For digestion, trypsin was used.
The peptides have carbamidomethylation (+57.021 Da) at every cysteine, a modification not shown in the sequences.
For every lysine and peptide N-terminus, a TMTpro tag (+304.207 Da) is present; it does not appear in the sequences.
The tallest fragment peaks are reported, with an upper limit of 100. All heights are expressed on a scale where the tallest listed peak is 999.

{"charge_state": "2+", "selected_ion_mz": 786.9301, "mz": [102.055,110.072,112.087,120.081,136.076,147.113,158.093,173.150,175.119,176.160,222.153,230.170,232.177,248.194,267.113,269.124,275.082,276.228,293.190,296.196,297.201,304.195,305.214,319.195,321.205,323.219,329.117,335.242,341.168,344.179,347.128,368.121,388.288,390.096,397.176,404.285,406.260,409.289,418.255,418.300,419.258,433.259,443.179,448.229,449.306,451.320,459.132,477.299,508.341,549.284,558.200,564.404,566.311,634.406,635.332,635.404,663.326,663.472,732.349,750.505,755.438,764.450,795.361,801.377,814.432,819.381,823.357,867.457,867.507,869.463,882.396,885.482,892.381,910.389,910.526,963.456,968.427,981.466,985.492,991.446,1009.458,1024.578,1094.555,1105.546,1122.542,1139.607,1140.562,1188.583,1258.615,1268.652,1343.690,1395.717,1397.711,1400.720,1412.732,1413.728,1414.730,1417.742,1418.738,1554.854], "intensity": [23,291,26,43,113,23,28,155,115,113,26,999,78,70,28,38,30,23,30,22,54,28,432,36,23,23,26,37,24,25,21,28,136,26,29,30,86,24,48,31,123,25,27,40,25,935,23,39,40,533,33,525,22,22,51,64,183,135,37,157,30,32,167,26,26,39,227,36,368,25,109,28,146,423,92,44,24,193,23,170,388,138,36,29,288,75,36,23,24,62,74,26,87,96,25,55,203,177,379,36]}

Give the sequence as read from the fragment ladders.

The precursor at m/z 786.9301, charge 2+, has a neutral mass of 1571.846 Da.

In the y series, reading runs from the C-terminus and begins at water plus a proton (19.018):
y1 451.320: +432.302 = K(+304.21)
y2 564.404: +113.084 = L/I
y3 663.472: +99.068 = V
y4 750.505: +87.033 = S
y6 1024.578: +274.073 = maybe C(+57.02) + N; order not shown
y7 1139.607: +115.029 = D
What is left from the last y ion to MH+: 433.25 = E with the terminal +304.21

The b series is read from the N-terminus and starts from a proton (1.007):
b2 549.284: +548.277 = maybe D + E, or M(+15.99) + P, after taking off the terminal +304.21; order not shown
b3 663.326: +114.042 = N
b4 823.357: +160.031 = C(+57.02)
b5 910.389: +87.032 = S
b6 1009.458: +99.069 = V
b7 1122.542: +113.084 = L/I
Step from the final b ion to the whole peptide (MH+ - H2O): 432.30 = K(+304.21)

EDNCSVLK, calculated mass 1571.847 Da, is the peptide that was matched. The masses do not tell L from I, so that choice is not read from the ladders.

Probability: 0.99
Labelled peaks:
m/z 102.055: imm. E
m/z 275.082: int NC
m/z 305.214: whole tag
m/z 406.260: a1
m/z 451.320: y1
m/z 549.284: b2
m/z 564.404: y2
m/z 635.332: a3
m/z 663.326: b3
m/z 663.472: y3
m/z 750.505: y4
m/z 795.361: a4
m/z 823.357: b4
m/z 882.396: a5
m/z 892.381: b5-H2O
m/z 910.389: b5
m/z 981.466: a6
m/z 991.446: b6-H2O
m/z 1009.458: b6
m/z 1024.578: y6
m/z 1122.542: b7
m/z 1139.607: y7